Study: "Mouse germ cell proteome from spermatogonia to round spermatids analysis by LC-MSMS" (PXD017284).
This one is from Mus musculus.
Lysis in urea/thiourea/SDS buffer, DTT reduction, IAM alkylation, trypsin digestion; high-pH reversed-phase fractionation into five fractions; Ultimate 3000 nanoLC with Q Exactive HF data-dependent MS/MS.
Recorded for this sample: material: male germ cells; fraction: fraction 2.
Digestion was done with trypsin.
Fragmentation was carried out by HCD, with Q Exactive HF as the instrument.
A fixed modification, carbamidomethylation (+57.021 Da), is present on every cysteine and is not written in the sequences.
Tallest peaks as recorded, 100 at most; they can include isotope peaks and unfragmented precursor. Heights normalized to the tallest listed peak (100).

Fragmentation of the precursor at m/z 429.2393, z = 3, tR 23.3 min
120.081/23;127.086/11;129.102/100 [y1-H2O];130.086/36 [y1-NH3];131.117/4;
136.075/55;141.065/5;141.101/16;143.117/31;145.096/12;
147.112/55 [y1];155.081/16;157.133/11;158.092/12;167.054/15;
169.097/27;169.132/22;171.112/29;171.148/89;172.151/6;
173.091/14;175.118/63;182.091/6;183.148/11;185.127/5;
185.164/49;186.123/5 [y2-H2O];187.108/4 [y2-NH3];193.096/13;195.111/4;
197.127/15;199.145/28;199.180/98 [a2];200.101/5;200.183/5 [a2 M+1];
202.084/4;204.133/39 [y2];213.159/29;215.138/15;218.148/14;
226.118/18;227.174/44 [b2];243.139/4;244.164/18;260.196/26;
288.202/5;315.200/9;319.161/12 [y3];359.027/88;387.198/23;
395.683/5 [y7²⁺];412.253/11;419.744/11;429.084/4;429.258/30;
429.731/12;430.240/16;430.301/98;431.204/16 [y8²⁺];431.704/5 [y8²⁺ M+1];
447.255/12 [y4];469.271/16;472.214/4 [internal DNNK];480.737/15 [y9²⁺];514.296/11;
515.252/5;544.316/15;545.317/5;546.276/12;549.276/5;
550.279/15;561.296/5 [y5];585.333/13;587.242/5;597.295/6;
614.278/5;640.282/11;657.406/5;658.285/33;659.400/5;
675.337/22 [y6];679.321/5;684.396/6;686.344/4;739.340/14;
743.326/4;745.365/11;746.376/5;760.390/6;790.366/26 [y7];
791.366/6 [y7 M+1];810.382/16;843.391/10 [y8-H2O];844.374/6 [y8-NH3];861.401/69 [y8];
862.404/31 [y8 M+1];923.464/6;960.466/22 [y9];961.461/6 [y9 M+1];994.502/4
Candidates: {"ILVVADNNKDGK": "confident"}
Mods: none
Monoisotopic mass: 1284.7038 Da
Precursor mass error: -6.0 ppm
Share of listed intensity explained: 34%
Species: Mus musculus
Neutral mass: 1284.696 Da
Residues whose order the peaks leave open: none